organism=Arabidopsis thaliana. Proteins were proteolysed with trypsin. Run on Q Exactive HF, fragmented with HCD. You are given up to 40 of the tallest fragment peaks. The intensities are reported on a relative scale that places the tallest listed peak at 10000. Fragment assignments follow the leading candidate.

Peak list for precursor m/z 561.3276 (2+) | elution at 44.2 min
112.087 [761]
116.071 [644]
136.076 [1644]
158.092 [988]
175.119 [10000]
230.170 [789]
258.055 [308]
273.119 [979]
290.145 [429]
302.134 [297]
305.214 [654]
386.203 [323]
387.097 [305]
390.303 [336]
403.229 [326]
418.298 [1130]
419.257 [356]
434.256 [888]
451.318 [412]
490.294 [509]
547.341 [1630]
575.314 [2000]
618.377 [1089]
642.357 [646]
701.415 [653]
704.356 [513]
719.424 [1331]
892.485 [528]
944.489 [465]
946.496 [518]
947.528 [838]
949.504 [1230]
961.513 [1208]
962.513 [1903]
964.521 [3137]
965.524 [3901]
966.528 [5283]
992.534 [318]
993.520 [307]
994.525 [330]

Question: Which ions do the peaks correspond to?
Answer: 112.09 R-NH3 immonium; 158.09 y1-NH3; 175.12 y1; 273.12 y2-NH3; 290.15 y2; 302.13 internal-EAT; 305.21 intact tag; 386.20 y3-NH3; 390.30 a1; 403.23 y3; 418.30 b1; 547.34 b2; 575.31 y5; 618.38 b3; 701.42 b4-H2O; 704.36 y6; 719.42 b4; 947.53 b6

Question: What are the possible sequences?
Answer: {"[+304.2071]-LEATIDR": "95%", "[+304.2071]-LEATLDR": "5%"}
The sequence fits with Ile and with Leu.

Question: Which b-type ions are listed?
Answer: b1, b2, b3, b4 and b6.

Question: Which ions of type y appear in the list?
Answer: y1, y2, y3, y5 and y6.

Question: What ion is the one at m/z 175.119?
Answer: You are looking at y1 at m/z 175.119, which corresponds to the last residue (R), charge 1+.